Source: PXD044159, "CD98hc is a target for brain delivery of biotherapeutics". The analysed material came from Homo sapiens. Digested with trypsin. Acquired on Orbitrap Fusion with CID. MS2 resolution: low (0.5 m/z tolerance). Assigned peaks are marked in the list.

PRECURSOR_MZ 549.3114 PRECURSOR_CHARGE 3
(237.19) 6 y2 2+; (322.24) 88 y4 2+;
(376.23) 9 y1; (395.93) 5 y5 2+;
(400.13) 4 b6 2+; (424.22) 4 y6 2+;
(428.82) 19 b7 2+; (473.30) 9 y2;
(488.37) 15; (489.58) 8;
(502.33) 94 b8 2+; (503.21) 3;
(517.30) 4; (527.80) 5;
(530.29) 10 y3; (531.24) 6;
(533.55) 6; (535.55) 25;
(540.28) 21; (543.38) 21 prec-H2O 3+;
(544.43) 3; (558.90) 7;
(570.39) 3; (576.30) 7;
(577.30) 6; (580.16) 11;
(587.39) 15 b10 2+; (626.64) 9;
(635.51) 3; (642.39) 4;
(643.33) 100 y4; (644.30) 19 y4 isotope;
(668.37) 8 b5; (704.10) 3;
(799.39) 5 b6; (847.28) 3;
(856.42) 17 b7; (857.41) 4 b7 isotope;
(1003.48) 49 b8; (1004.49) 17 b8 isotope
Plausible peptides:
- [+229.1629]-GQPGVMGFP[+15.9949]GPK[+229.1629], probability 0.90
Modifications: a TMT 6/10/11-plex tag on the N-terminus, oxidation on P9 and a TMT 6/10/11-plex tag on K12
Elemental formula: C69[13C]8H122N16[15N]2O19S
Error: +3.7 ppm
Intensity explained: 77%
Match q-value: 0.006
Precursor neutral mass: 1644.912 Da
Order not shown by the fragments: G1-V5